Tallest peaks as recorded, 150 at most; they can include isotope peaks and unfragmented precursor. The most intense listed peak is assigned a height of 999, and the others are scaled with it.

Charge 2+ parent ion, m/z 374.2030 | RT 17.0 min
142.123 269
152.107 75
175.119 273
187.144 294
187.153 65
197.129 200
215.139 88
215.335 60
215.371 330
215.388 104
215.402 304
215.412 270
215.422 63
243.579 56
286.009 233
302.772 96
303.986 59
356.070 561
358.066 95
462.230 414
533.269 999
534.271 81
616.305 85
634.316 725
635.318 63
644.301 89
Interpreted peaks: 175.119 [y1], 187.144 [a2], 197.129 [b2-H2O], 215.139 [b2], 462.230 [y4], 533.269 [y5], 534.271 [y5 M+1], 616.305 [y6-H2O], 634.316 [y6], 635.318 [y6 M+1]
Possible sequences:
- LTASAQ[Deamidated]R (0.95)
Mods: deamidation on Q6 | Chemical formula: C30H54N10O12 | Monoisotopic mass: 746.3923 Da | Backbone bonds with an ion: 4 of 6 | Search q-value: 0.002 | Precursor neutral mass: 746.391 Da | Order not shown by the fragments: S4-Q6

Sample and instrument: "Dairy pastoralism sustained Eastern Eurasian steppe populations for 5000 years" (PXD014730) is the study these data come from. The sample: organism: Homo sapiens (ancient); material: dental calculus; extract: demineralized, SP3 protein extraction. Protein digestion was performed with trypsin. The instrument used was Q Exactive.